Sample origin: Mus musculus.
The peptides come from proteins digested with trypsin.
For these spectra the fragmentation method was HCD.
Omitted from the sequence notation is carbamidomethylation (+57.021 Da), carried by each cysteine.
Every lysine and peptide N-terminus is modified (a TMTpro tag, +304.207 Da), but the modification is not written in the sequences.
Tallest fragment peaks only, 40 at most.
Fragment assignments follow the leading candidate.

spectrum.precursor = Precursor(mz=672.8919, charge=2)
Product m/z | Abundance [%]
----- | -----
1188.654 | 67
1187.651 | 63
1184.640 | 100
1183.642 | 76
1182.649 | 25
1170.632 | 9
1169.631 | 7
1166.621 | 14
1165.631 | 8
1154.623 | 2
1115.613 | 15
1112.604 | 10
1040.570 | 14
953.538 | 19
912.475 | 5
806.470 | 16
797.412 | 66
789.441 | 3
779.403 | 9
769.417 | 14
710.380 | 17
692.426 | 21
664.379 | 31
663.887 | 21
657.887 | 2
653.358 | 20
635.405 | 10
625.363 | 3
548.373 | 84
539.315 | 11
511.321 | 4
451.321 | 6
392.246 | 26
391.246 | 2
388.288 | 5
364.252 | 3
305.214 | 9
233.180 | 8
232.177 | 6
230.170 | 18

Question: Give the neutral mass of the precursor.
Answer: Subtract 1.00728 from the m/z and multiply the result by 2: 1343.769 Da.

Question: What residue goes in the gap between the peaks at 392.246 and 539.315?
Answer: The residue matching the gap of 147.069 is phenylalanine (F), residue mass 147.068.

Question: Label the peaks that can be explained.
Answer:
ion	m/z
y1 +K	451.321
y2 +P	548.373
y3 +S	635.405
y4 +G	692.426
y5 +N	806.470
y6 +F	953.538
b1 +S	392.246
b2 +F	539.315
b3 +N	653.358
b4 +G	710.380
b5 +S	797.412
y5-17	789.441
b5-18	779.403
a1	364.252
a2	511.321
a3	625.363
a5	769.417
prec-18^2+	663.887
prec-17^2+	664.379
tag ion	305.214

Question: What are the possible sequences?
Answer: SFNGSPK, 0.99

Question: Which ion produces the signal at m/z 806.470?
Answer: The peak at m/z 806.470 is y5: the last 5 residues (NGSPK), charge 1+.

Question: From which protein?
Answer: Reticulon-4 (Rtn4, Q99P72), residues 287 to 293.